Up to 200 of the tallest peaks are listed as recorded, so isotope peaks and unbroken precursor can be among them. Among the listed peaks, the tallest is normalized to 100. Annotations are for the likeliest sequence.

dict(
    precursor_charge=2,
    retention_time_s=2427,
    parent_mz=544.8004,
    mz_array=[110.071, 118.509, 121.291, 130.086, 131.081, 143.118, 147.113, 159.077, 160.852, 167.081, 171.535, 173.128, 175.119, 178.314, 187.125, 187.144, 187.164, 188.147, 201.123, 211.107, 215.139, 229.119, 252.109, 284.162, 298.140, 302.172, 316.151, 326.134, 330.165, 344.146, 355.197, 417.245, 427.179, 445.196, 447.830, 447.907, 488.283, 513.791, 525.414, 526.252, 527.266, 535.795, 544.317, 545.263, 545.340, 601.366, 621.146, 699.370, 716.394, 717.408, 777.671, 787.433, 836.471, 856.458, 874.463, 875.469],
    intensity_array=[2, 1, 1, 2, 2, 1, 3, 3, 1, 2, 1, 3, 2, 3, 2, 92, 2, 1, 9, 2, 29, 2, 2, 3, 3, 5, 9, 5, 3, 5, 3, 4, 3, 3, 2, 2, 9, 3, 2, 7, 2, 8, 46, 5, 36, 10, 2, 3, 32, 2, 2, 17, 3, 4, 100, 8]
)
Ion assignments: 130.086 -> y1-NH3; 131.081 -> int(SA-CO); 147.113 -> y1; 159.077 -> int(SA); 173.128 -> int(LS-CO); 187.144 -> a2; 188.147 -> a2 13C; 201.123 -> int(LS); 215.139 -> b2; 229.119 -> int(N(deam)L); 284.162 -> b3-H2O; 302.172 -> b3; 355.197 -> b4-H2O; 417.245 -> y4; 488.283 -> y5; 535.795 -> parent-H2O^2+; 601.366 -> y6; 699.370 -> y7-NH3; 716.394 -> y7; 787.433 -> y8; 856.458 -> y9-H2O; 874.463 -> y9; 875.469 -> y9 13C
Candidate: TLSAN(deam)LANGVK
How sure: 99%
Mods: deamidation on N5 | Formula: C46H81N13O17 | Precursor error: -1.0 ppm | Bond coverage: 7 of 10 | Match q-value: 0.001 | Precursor neutral mass: 1087.586 Da | Order not shown by the fragments: T1-L2, N8-V10

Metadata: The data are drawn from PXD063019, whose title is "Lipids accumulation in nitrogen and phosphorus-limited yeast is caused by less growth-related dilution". The study covers Yarrowia lipolytica and Rhodotorula toruloides. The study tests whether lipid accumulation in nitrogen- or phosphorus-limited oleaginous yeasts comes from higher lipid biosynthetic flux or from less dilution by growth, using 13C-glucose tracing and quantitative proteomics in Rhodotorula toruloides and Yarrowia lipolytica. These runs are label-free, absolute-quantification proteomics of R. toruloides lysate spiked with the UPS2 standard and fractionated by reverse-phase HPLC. Conditions of this sample: strain: IFO0880; material: cells; method: label-free data-dependent acquisition, Orbitrap Fusion Lumos. Protease used: trypsin. For these spectra the fragmentation method was HCD.